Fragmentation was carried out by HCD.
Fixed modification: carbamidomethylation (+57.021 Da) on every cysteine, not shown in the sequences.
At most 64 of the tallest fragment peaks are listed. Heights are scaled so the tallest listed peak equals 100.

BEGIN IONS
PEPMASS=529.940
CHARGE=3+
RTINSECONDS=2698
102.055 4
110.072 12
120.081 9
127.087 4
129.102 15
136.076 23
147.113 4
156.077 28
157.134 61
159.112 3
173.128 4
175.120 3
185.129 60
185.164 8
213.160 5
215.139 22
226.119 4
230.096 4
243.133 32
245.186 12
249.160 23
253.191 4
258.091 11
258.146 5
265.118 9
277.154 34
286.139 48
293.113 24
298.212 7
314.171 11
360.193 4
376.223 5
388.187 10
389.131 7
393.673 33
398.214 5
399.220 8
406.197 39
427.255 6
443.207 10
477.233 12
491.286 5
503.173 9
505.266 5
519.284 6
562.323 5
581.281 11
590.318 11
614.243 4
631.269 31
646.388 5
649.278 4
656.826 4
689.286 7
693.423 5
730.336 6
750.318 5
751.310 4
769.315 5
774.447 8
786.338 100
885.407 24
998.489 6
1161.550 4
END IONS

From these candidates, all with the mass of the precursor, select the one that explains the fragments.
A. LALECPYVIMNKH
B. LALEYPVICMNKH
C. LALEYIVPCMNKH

Answer C: LALEYIVPCMNKH. Count the b and y ions that match: 7 for A, 10 for B and 14 for C.

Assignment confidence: very strong, 99%
Explained peaks: immonium E at 102.055, immonium H at 110.072, immonium Y at 136.076, y1+ at 156.077, a2+ at 157.134, b2+ at 185.129, internal-IV-CO at 185.164, internal-IV at 213.160, internal-LE-CO at 215.139, internal-PC-CO at 230.096, internal-LE at 243.133, internal-YI-CO at 249.160, internal-PC at 258.091, internal-EY-CO at 265.118, internal-YI at 277.154, internal-EY at 293.113, b3+ at 298.212, internal-ALE at 314.171, internal-YIV at 376.223, internal-LEY-H2O at 388.187, internal-PCM at 389.131, y6++ at 393.673, y3+ at 398.214, internal-LEY at 406.197, b4+ at 427.255, y7++ at 443.207, internal-ALEY at 477.233, internal-PCMN at 503.173, internal-EYIV at 505.266, internal-LEYI at 519.284, a5+ at 562.323, y9++ at 581.281, b5+ at 590.318, internal-PCMNK at 631.269, y5+ at 689.286, y6-NH3+ at 769.315, y6+ at 786.338, y7+ at 885.407, y8+ at 998.489, y9+ at 1161.550